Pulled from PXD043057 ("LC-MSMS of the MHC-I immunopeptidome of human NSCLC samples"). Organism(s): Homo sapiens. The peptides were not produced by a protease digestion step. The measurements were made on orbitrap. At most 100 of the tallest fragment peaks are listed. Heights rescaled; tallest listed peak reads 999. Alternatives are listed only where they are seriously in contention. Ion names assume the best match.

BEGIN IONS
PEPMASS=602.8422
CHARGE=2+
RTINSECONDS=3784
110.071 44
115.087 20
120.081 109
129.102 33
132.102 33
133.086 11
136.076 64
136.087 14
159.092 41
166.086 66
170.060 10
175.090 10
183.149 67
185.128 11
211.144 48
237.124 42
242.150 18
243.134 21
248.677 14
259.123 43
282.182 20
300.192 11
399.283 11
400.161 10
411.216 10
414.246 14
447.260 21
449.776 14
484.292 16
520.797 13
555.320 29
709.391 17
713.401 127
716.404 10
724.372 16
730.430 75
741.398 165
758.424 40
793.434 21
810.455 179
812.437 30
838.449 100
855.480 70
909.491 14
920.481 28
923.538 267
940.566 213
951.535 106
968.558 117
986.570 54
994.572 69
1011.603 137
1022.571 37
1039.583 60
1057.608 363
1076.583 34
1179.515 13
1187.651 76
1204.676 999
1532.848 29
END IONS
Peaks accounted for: 166.086 [y1 +F] | 237.124 [y2 +A] | 447.260 [y4 +PL] | 920.481 [y7 +RMW] | 1076.583 [y8 +R] | 758.424 [b5] | 855.480 [b6 +P] | 968.558 [b7 +L] | 555.320 [b4-NH3] | 741.398 [b5-NH3] | 838.449 [b6-NH3] | 951.535 [b7-NH3] | 1022.571 [b8-NH3] | 730.430 [a5] | 940.566 [a7] | 1204.676 [prec] | 282.182 [internal PLA] | 120.081 [immonium F] | 159.092 [immonium W]
Peptide call: KRRMWPLAF
ID confidence: 99%
Other contenders: none in contention
Formula: C57H89N17O10S; Error: -0.0 ppm; Share of listed intensity explained: 53%; Bonds covered: 6 of 8; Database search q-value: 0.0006; Taxon: Homo sapiens; Stretches of unproven order: R3-W5